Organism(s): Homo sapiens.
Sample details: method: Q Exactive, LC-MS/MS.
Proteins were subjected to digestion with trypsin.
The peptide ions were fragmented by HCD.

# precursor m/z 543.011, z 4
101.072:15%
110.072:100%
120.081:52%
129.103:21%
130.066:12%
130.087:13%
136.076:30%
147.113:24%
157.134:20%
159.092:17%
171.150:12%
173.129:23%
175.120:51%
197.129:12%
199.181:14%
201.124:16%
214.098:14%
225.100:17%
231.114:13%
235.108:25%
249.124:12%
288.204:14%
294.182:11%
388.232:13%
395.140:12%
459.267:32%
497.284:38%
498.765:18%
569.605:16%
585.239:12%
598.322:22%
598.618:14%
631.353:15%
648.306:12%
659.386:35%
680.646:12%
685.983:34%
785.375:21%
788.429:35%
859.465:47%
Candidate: LN(+0.98)FSHGSHEYHAESIANVR, 99%
Modifications: deamidation on N2 | Formula: C94H137N29O31 | Calculated monoisotopic mass: 2168.0035 Da | Backbone bonds with an ion: 11 of 18 | Order not fixed by the main ion series: N2-F3, G6-Y10, S14-I15, N17-V18
Fragment annotation: {"y1+": 175.120, "y3+": 388.232, "y4+": 459.267, "y6+": 659.386, "y7+": 788.429, "y8+": 859.465, "y9++": 498.765, "y14++": 785.375, "y15+++": 569.605, "y16+++": 598.618, "y18+++": 685.983, "a2+": 201.124, "internal SH": 225.100, "internal FS": 235.108, "immonium H": 110.072, "immonium F": 120.081, "immonium Y": 136.076}